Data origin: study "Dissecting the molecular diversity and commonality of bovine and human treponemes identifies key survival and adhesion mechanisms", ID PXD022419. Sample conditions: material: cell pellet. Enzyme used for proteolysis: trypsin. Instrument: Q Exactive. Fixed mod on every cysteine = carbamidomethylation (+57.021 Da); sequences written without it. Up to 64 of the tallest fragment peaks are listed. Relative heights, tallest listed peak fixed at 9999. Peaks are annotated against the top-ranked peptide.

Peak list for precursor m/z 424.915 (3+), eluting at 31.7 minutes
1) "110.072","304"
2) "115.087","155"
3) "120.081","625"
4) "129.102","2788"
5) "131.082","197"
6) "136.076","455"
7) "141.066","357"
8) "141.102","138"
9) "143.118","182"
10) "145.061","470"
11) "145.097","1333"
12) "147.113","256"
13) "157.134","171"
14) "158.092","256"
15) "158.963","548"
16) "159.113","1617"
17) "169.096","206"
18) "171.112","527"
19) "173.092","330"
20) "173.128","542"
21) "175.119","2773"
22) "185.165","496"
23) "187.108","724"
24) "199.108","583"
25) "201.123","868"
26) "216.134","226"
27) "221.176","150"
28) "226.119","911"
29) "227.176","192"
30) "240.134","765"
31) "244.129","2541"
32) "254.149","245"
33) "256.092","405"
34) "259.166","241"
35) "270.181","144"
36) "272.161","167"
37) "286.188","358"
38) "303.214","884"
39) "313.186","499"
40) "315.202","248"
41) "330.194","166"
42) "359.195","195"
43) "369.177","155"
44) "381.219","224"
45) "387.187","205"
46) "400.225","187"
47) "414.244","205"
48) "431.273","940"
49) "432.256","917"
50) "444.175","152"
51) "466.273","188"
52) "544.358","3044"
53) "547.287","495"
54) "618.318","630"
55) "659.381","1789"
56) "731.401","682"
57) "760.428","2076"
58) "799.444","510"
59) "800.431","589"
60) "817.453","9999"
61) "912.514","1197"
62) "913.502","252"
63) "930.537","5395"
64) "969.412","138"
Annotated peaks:
- 175.119: y1 +R
- 303.214: y2 +K
- 431.273: y3 +Q
- 544.358: y4 +I
- 659.381: y5 +D
- 330.194: y5++
- 760.428: y6 +T
- 817.453: y7 +G
- 930.537: y8 +L
- 187.108: b2 +VS
- 244.129: b3 +G
- 158.092: y1-NH3
- 286.188: y2-NH3
- 414.244: y3-NH3
- 799.444: y7-H2O
- 800.431: y7-NH3
- 400.225: y7-H2O++
- 913.502: y8-NH3
- 169.096: b2-H2O
- 226.119: b3-H2O
- 159.113: a2
- 216.134: a3
- 143.118: internal LG-CO
- 145.061: internal SG
- 171.112: internal LG
- 254.149: internal LGT-H2O
- 270.181: internal GVL
- 272.161: internal LGT
- 387.187: internal LGTD
Suggested sequence: VSGVLGTDIQKR, 99%
Share of listed intensity explained: 68%
Cleavages seen: 10 of 11
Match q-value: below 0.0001
Protein match: ABC transporter permease (FUT82_05585, A0A0B7H1P9)
Residues: 240-251
Residues whose order the peaks leave open: V1-S2